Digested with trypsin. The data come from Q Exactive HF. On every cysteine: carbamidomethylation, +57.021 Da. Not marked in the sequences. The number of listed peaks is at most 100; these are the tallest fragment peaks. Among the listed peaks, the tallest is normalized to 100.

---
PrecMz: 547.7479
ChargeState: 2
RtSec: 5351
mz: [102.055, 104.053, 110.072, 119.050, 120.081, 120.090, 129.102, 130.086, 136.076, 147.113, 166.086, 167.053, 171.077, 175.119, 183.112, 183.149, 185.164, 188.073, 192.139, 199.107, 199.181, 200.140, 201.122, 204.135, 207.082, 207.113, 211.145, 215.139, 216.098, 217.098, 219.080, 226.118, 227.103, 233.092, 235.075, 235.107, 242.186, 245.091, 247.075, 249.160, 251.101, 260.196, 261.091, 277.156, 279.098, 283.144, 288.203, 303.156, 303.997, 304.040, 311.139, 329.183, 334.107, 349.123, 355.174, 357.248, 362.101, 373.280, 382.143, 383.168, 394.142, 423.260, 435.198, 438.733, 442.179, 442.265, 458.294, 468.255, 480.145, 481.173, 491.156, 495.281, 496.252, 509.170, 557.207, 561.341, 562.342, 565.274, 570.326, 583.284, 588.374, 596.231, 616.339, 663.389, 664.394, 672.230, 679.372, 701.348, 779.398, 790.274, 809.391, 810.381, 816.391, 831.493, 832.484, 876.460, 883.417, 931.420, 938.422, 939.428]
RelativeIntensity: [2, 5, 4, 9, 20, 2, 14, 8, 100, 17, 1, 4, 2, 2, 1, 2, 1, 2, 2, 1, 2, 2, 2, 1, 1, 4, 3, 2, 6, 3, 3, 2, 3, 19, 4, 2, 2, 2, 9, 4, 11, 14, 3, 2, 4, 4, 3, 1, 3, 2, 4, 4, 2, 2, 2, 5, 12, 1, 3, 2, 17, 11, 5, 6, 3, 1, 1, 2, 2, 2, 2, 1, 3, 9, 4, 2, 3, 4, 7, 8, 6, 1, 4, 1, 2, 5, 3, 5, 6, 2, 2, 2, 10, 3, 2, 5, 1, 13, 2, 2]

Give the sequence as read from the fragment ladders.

Neutral precursor mass: 1093.481 Da, from m/z 547.7479 at charge 2+.

y-ion series, C-terminus onward, starting at 19.018 (water plus a proton):
y1 147.113: +128.095 = K
y2 260.196: +113.083 = L/I
y3 423.260: +163.064 = Y
y4 570.326: +147.066 = F
y6 816.391: +246.065 = a gap consistent with D + M
y7 931.420: +115.029 = D
End of the y ladder to MH+: 163.07 = Y

b ladder (N-terminus first), start = proton (1.007):
b2 279.098: +278.091 = a gap consistent with D + Y, or F + M, or M + M(+15.99)
b(n) 672.230: +393.132 = a gap (residues unknown)
MH+ minus water minus the last b ion: 404.25 = a gap (residues unknown)

Together the steps give YD(246.065 Da)FYLK, with each open stretch written as its mass. L stands for leucine or isoleucine, which have the same mass.

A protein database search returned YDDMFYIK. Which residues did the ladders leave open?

Gap 246.065 -> DM (246.067)
The peptide's calculated mass is 1093.479 Da.

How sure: 99%
Peaks accounted for:
mz,ion
136.076,imm Y
120.081,imm F
394.142,internal-DMF
147.113,y1
260.196,y2
129.102,y1-H2O
931.420,y7
362.101,internal-DDM
251.101,a2
423.260,y3
816.391,y6
247.075,internal-DM
509.170,internal-DDMF
130.086,y1-NH3
570.326,y4
104.053,imm M
672.230,b5
283.144,internal-FY-CO
279.098,b2
557.207,internal-DMFY
311.139,internal-FY
261.091,b2-H2O
442.179,internal-MFY
219.080,internal-DM-CO
277.156,y4-NH3 2+
242.186,y2-H2O
Probably mixed in: SGTHLSPEEITNIIK (3+), giving y3 373.280, b4 383.168, b5 496.252, b6 583.284, y5 588.374, b9 938.422